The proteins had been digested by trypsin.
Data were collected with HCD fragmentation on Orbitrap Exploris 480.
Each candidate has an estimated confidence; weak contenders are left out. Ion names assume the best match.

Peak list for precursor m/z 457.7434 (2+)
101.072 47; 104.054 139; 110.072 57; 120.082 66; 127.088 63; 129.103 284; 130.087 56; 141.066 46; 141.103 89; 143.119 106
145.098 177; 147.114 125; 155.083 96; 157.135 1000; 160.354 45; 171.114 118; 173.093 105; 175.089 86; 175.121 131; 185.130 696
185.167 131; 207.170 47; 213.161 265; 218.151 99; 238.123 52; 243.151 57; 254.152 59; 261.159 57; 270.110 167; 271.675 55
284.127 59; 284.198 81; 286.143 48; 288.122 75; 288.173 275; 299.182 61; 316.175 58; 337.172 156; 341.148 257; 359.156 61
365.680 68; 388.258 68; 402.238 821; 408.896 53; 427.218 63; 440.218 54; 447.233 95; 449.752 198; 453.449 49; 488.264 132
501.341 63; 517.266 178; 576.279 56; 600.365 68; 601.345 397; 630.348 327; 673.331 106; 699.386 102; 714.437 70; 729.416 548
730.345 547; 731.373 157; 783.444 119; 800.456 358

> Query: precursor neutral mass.
In daltons, 913.472, from (m/z − 1.00728) × 2.

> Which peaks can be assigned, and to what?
[(147.114, "y1 +K"), (261.159, "y2 +N"), (447.233, "y3 +W"), (576.279, "y4 +E"), (673.331, "y5 +P"), (337.172, "y5^2"), (730.345, "y6 +G"), (365.680, "y6^2"), (185.130, "b2 +AL"), (129.103, "y1-H2O"), (130.087, "y1-NH3"), (157.135, "a2"), (284.127, "internal-GPE")]

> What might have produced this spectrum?
  ALGPEWNK (prob. 99%)
Looks chimeric with: LAVLDPSAK, charge 2, m/z 457.27; its peaks: y2 218.151, b3 284.198, y4 402.238, y5 517.266, y6 630.348, y7 729.416, y8 800.456